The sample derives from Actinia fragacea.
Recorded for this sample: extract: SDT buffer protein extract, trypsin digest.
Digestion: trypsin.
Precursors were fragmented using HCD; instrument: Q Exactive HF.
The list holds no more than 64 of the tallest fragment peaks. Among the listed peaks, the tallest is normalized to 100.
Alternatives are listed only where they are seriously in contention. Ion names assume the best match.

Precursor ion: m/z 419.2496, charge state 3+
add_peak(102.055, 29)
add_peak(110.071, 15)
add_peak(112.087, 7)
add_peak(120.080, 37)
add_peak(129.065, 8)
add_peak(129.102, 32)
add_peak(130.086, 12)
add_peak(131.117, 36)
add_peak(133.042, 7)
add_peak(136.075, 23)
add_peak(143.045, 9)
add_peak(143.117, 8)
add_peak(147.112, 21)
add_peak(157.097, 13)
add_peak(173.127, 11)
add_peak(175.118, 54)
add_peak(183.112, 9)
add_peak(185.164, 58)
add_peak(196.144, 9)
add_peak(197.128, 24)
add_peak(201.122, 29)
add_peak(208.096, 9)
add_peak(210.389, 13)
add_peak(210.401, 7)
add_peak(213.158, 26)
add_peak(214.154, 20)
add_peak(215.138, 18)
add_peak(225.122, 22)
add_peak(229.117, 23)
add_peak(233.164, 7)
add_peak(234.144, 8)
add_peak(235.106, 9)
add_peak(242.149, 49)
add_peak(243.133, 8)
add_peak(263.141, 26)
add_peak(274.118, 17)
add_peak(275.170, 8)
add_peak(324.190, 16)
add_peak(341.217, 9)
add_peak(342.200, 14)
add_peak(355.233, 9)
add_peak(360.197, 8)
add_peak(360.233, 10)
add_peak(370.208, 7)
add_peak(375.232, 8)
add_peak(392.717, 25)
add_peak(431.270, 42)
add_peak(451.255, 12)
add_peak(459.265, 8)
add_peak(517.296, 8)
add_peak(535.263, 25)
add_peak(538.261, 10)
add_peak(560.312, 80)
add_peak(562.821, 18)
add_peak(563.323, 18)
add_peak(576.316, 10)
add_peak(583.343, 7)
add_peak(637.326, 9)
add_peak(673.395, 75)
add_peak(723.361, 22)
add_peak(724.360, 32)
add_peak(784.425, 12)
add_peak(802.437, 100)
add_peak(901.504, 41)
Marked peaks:
mz,ion
175.118,y1+
360.233,y2+
431.270,y3+
560.312,y4+
673.395,y5+
802.437,y6+
901.504,y7+
451.255,y7++
242.149,b2+
355.233,b3+
583.343,b5+
784.425,y6-H2O+
392.717,y6-H2O++
562.821,y9-H2O++
225.122,b2-NH3+
214.154,a2+
185.164,int. LV-CO
201.122,int. VE-CO
213.158,int. LV
215.138,int. EI-CO
229.117,int. VE
243.133,int. EI
324.190,int. LVE-H2O
341.217,int. QLV
342.200,int. LVE
102.055,immonium E
112.087,immonium R-NH3
563.323,y9-H2O++ M+1
Peptide call: IQLVEIEAK[Carbamidomethyl]R
Probability correct: 0.90
PTMs: carbamidomethylation on K9 | Chemical formula: C55H98N16O17 | Error: -2.1 ppm | Share of listed intensity explained: 61% | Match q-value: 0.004 | From protein: Tropomyosin-1-like (LOC116306804, A0A6P8J419)